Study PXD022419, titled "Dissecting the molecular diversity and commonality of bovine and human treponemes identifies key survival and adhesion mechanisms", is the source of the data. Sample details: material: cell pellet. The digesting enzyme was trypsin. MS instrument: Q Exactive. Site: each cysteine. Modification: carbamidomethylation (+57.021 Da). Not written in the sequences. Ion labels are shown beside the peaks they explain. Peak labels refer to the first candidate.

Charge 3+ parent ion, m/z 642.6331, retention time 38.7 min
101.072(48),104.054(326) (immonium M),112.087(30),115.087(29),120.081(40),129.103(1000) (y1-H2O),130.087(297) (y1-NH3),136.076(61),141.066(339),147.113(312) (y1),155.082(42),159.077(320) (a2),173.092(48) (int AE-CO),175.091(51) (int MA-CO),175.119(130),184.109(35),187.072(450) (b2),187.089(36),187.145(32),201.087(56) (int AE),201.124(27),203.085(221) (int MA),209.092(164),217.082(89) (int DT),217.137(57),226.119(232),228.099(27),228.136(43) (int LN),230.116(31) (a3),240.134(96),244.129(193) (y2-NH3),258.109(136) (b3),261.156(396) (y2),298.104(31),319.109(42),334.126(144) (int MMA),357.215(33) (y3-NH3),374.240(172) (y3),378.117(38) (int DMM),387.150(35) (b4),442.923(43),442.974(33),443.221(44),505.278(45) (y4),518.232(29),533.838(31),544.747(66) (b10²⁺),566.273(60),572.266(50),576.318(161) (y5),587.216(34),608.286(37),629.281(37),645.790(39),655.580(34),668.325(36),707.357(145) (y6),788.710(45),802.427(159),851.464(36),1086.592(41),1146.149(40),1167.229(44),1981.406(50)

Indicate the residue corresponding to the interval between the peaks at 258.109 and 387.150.
The gap is 129.041, which matches glutamate (E), residue mass 129.043.

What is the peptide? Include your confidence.
ADAEKNKDTDMMAMLNK
Probability correct: 0.99

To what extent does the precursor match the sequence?
m/z calculated: 642.6304. Resulting error: +4.3 ppm.